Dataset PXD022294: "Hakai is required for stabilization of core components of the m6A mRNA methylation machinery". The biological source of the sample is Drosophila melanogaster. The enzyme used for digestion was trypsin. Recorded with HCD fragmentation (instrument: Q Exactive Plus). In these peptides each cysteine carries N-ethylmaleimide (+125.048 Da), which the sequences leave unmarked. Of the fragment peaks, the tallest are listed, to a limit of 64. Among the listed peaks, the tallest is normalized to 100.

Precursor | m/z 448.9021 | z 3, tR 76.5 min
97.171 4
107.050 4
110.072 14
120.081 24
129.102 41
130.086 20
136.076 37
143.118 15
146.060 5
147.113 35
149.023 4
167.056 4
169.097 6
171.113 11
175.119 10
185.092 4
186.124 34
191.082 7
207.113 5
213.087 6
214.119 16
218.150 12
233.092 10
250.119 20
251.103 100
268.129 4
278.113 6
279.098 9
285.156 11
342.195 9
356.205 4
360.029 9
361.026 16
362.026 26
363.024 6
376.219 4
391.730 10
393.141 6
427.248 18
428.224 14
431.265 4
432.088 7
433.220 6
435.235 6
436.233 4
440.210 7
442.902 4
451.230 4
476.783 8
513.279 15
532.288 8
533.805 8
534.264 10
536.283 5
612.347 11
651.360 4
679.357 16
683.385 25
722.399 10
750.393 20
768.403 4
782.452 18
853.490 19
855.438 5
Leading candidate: DYNVAVAVHQTK (almost certain, 99%)
Theoretical neutral mass: 1343.6834 Da
Explained intensity: 64%
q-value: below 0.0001
Order not shown by the fragments: D1-Y2, Q10-T11
Assignments:
ion	m/z
y1	147.113
y3	376.219
y4	513.279
y5	612.347
y6	683.385
y6++	342.195
y7	782.452
y7++	391.730
y8	853.490
y8++	427.248
y9++	476.783
y10++	533.805
y10+++	356.205
b2	279.098
b3	393.141
y1-H2O	129.102
y1-NH3	130.086
a2	251.103
precursor-H2O+++	442.902
int VA-CO	143.118
int VA	171.113
int NV-CO	186.124
int NV	214.119
int YN-CO	250.119
int YN	278.113
int NVA	285.156
int AVHQ	436.233
Imm-H	110.072
Imm-Y	136.076